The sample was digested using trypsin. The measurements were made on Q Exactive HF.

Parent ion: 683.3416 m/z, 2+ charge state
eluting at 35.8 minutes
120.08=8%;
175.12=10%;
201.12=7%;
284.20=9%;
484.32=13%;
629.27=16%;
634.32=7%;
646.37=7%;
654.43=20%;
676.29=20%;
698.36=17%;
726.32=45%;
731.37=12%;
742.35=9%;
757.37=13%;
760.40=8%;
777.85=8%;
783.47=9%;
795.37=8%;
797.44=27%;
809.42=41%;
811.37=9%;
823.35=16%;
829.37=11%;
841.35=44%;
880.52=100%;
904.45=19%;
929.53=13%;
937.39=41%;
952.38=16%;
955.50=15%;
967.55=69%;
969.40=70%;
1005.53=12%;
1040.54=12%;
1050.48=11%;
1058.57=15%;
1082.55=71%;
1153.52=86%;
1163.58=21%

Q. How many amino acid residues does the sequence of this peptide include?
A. 12 residues long.

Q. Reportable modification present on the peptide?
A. The answer is no.

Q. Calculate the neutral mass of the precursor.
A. In daltons, 1364.669, from (m/z − 1.00728) × 2.

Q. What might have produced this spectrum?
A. VLAIQDMGFSER
Estimated confidence: very high, 99%
Lower-ranked matches: none found

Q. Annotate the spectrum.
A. 120.08 = immonium F, 175.12 = y1, 284.20 = b3, 726.32 = y6, 841.35 = y7, 952.38 = y8-NH3, 969.40 = y8, 1153.52 = y10
Further peaks fit a co-eluting peptide: VALDSPEGLPLVR, charge 2, m/z 683.39; its peaks: 484.32 = y4, 654.43 = y6, 880.52 = y8, 967.55 = y9